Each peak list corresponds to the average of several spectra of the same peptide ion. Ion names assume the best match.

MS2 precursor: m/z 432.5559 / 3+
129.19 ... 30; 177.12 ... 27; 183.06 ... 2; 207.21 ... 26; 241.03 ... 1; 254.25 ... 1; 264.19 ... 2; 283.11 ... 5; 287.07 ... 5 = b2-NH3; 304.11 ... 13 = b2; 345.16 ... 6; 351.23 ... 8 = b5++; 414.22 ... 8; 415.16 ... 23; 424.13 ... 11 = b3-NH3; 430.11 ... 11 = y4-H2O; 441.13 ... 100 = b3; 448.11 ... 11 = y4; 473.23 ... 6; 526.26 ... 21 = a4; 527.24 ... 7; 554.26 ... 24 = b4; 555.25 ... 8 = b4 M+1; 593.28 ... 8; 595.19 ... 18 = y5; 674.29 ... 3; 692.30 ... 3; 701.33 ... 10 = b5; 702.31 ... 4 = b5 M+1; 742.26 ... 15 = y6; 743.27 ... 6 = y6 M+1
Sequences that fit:
- RFHIFFEDGK: secure
Formula: C62H86N16O15
Calculated monoisotopic mass: 1294.6459 Da
Explained intensity: 63%
Bond coverage: 5 of 9

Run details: Sample origin: Zea mays. Precursor fragmentation: HCD. The fragment scans are low resolution (about ±0.5 m/z).